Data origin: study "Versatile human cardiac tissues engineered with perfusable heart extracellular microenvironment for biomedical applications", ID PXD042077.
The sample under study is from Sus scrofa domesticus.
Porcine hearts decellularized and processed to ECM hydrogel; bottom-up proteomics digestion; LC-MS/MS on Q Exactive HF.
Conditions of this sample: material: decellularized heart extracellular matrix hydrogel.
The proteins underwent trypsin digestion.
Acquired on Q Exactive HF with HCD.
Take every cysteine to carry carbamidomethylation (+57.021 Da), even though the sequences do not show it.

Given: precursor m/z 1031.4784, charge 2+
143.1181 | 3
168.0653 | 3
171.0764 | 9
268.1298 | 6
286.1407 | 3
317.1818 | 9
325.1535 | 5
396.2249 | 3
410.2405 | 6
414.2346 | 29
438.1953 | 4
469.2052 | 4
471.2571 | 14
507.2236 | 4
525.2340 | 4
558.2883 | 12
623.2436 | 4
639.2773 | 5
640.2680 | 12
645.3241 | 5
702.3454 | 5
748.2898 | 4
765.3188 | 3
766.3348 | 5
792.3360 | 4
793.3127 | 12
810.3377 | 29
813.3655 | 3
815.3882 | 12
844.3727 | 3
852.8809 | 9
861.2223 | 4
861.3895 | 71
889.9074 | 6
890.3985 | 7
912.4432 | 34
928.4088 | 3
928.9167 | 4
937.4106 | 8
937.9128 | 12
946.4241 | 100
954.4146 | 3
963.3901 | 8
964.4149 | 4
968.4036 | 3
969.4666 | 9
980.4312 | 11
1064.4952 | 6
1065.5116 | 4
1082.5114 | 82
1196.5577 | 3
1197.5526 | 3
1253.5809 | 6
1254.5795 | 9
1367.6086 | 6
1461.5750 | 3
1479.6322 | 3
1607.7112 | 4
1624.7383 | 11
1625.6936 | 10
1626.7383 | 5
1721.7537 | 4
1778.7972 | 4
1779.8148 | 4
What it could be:
1) GLP[Oxidation]GPP[Oxidation]GSNGNP[Oxidation]GPP[Oxidation]GSSGPP[Oxidation]GK, 0.75
2) another sequence or form, 0.25
Neutral mass: 2060.942 Da
Peak assignments:
143.1181: a2
171.0764: int(P[Oxidation]G)
268.1298: int(P[Oxidation]GP)
317.1818: y3
325.1535: int(GPP[Oxidation]G)
396.2249: y4-H2O
414.2346: y4
438.1953: int(P[Oxidation]GPP[Oxidation]G)
469.2052: int(PP[Oxidation]GSN)
471.2571: y5
525.2340: int(P[Oxidation]GPP[Oxidation]GS)
558.2883: y6
645.3241: y7
702.3454: y8
815.3882: y9
852.8809: y19-NH3++
861.3895: y19++
889.9074: y20++
912.4432: y10
937.4106: y21-H2O++
937.9128: y21-NH3++
946.4241: y21++
969.4666: y11
980.4312: b11
1064.4952: y12-H2O
1082.5114: y12
1196.5577: y13
1197.5526: y13 isotope
1253.5809: y14
1254.5795: y14 isotope
1367.6086: y15
1607.7112: y18-NH3
1624.7383: y18
1721.7537: y19
1778.7972: y20
1779.8148: y20 isotope